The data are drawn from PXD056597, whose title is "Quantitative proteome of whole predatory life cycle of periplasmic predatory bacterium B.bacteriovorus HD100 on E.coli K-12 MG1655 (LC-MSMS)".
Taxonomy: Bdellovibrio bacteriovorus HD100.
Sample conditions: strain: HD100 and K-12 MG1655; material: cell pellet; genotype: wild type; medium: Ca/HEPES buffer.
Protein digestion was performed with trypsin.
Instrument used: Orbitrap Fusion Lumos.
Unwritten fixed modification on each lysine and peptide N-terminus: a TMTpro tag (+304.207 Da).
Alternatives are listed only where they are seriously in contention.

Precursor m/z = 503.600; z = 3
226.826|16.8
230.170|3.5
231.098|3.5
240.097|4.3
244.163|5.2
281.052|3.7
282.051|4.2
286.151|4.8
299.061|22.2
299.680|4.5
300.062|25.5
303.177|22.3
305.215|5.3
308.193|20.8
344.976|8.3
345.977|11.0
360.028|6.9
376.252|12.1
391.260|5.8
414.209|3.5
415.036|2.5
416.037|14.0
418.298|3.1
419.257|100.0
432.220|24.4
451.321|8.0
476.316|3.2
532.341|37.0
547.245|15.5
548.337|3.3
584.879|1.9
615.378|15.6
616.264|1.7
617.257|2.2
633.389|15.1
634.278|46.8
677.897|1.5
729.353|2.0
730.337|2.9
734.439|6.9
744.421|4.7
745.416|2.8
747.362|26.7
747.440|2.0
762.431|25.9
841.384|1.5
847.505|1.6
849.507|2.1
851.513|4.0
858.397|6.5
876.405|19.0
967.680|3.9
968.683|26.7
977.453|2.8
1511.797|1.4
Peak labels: 303.18 = y2, 432.22 = y3, 547.25 = y4, 634.28 = y5, 747.36 = y6, 876.41 = y7, 977.45 = y8, 419.26 = b1, 532.34 = b2, 633.39 = b3, 762.43 = b4, 286.15 = y2-NH3, 414.21 = y3-H2O, 616.26 = y5-H2O, 617.26 = y5-NH3, 729.35 = y6-H2O, 730.34 = y6-NH3, 858.40 = y7-H2O, 615.38 = b3-H2O, 744.42 = b4-H2O, 391.26 = a1, 734.44 = a4, 231.10 = internal TE, 305.22 = cleaved tag
ID: NITELSDEQR 0.99
Elemental formula: C56[13C]7H106N16[15N]2O24
Theoretical neutral mass: 1507.7803 Da
Share of listed intensity explained: 63%
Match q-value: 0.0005
Source protein: Probable transcriptional regulatory protein Bd1964 (Bd1964, P62033)
Order taken from the database: Q9-R10